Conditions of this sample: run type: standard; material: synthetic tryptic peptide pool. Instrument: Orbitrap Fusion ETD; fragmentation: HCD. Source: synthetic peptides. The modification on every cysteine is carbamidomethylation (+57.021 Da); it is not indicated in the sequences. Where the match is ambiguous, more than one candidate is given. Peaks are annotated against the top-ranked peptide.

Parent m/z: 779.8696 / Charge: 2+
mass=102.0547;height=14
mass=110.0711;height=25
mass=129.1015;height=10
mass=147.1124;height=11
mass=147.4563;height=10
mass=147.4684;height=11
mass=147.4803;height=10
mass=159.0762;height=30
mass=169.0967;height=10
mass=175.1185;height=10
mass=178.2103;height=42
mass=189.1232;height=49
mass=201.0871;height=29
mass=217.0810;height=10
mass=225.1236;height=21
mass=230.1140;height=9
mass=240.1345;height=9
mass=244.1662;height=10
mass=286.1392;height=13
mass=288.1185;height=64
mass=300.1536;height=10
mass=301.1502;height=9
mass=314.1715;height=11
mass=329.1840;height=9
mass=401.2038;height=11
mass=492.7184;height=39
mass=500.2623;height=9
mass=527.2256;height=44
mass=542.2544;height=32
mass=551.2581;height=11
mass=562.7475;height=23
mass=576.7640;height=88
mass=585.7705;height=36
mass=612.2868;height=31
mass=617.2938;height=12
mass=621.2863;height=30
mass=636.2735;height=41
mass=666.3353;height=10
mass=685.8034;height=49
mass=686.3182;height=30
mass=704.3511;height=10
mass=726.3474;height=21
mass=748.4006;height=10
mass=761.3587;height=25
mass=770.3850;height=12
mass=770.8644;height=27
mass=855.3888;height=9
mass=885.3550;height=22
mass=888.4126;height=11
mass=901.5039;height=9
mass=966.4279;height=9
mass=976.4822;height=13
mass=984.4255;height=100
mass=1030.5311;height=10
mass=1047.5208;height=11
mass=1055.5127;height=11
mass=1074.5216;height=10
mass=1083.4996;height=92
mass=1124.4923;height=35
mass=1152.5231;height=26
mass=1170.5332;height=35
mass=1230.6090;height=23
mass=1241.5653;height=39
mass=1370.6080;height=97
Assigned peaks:
- 189.12: y2 +LG
- 704.35: y7
- 726.35: b6
- 855.39: b7 +E
- 984.43: b8 +E
- 492.72: b8^2
- 1083.50: b9 +V
- 542.25: b9^2
- 1170.53: b10 +S
- 585.77: b10^2
- 1241.57: b11 +A
- 621.29: b11^2
- 1370.61: b12 +E
- 685.80: b12^2
- 300.15: y3-H2O
- 966.43: b8-H2O
- 1152.52: b10-H2O
- 576.76: b10-H2O^2
- 612.29: b11-H2O^2
- 1055.51: a9
- 770.86: p-H2O^2
- 159.08: int. SA
- 201.09: int. AE
- 288.12: int. SAE
- 314.17: int. AEL
- 401.20: int. SAEL
- 102.05: imm E
Best hit: VPREEDEEVSAELG
P(correct): 99%
Modifications: none | Chemical formula: C64H103N17O28 | Monoisotopic mass: 1557.7158 Da | Precursor error: +5.6 ppm | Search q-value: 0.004 | Neutral mass: 1557.725 Da | Termini: one end was not made by the enzyme